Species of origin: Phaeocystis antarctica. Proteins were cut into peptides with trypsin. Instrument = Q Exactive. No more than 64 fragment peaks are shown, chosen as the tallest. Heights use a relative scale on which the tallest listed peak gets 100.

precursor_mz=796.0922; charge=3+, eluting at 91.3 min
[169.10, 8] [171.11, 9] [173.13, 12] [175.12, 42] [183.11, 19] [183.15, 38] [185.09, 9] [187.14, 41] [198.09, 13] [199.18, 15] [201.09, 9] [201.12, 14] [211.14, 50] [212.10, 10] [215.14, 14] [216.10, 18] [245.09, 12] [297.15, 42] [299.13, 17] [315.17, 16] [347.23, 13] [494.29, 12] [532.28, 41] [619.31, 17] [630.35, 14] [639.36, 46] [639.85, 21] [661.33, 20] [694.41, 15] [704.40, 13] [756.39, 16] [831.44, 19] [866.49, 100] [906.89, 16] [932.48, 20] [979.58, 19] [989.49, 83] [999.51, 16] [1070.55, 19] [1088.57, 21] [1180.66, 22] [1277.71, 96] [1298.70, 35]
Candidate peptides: {"QSVPLLYSEAPLVGTGLEGQTAR": "probable, 90%"}
PTMs: none
Chemical formula: C105H172N28O35
Mass error: +0.3 ppm
Matched intensity: 38%
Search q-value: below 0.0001
Protein match: DNA-directed RNA polymerase subunit beta (rpoB, G9FID2)
Protein positions: 545-567
Measured neutral mass: 2385.255 Da
Residues whose order the peaks leave open: Q1-S2, P4-A10, P11-L12, G16-L17, G19-A22
Fragment assignments:
- 175.12: y1
- 198.09: b2-H2O
- 216.10: b2
- 297.15: b3-H2O
- 315.17: b3
- 532.28: y5
- 661.33: y6
- 756.39: y7-H2O
- 831.44: y8
- 932.48: y9
- 989.49: y10
- 999.51: b9-H2O
- 1070.55: b10-H2O
- 1088.57: b10
- 1298.70: b12